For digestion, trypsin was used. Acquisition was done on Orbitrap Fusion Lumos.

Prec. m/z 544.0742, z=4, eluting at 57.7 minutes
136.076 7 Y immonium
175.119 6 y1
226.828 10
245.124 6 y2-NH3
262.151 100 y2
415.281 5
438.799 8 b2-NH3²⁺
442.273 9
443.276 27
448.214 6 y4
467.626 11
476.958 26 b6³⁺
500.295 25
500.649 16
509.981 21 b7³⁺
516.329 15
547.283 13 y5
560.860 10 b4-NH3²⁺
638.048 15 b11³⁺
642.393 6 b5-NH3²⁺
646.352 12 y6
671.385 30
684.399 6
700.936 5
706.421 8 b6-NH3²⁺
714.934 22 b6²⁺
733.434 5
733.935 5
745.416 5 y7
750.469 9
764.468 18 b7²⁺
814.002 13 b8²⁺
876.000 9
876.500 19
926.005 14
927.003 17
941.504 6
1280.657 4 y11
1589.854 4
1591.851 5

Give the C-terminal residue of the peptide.
R = arginine.

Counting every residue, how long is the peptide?
Length: 13 residues.

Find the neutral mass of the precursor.
In daltons, 2172.268, from (m/z − 1.00728) × 4.

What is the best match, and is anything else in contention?
[TMTpro]-K[TMTpro]RPFYQVVVADSR [0.99]